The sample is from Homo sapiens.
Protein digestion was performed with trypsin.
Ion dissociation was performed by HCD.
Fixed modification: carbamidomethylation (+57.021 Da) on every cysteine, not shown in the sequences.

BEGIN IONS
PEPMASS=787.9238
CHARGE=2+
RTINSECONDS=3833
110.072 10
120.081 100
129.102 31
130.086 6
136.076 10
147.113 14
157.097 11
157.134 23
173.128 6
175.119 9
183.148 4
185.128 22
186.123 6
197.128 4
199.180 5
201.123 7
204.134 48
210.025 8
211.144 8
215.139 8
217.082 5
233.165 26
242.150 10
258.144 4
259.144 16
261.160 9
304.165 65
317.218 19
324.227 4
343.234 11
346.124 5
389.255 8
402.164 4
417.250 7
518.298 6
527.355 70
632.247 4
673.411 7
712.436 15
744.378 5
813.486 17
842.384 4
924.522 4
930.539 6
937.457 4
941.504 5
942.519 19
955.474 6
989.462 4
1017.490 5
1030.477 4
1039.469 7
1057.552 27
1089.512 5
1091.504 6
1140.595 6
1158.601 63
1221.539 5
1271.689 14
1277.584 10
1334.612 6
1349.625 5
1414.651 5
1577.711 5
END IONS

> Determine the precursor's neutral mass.
Using (m/z − 1.00728) × 2, the mass is 1573.833 Da.

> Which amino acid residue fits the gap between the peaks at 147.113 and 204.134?
Taking the difference yields 57.021, in agreement with glycine (G), residue mass 57.021.

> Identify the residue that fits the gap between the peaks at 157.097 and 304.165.
The residue mass of phenylalanine (F) is 147.068, which matches the gap of 147.068.

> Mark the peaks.
120.081 = imm. F, 129.102 = a2+, 130.086 = y1-NH3+, 147.113 = y1+, 157.097 = b2+, 183.148 = internal PL-CO, 186.123 = y2-H2O+, 197.128 = internal IT-H2O, 204.134 = y2+, 211.144 = internal PL, 215.139 = internal IT, 217.082 = internal TN(deam), 233.165 = internal FI-CO, 261.160 = internal FI, 304.165 = b3+, 317.218 = y3+, 324.227 = internal PLI, 346.124 = internal TN(deam)E, 389.255 = a4+, 417.250 = b4+, 518.298 = b5+, 527.355 = y5+, 712.436 = y7+, 813.486 = y8+, 924.522 = y9-H2O+, 942.519 = y9+, 1030.477 = b10-H2O+, 1057.552 = y10+, 1140.595 = y11-H2O+, 1158.601 = y11+, 1271.689 = y12+

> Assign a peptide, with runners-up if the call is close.
1) GVFITN(deam)ETGQPLIGK | confident, 99%

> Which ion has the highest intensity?
What appears at m/z 120.081 is imm. F, namely the immonium ion of phenylalanine.

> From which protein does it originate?
Lysosomal alpha-glucosidase (GAA, P10253), residues 465 to 479.

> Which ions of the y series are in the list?
y1, y2, y3, y5, y7, y8, y9, y10, y11 and y12.

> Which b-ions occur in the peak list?
b2, b3, b4 and b5.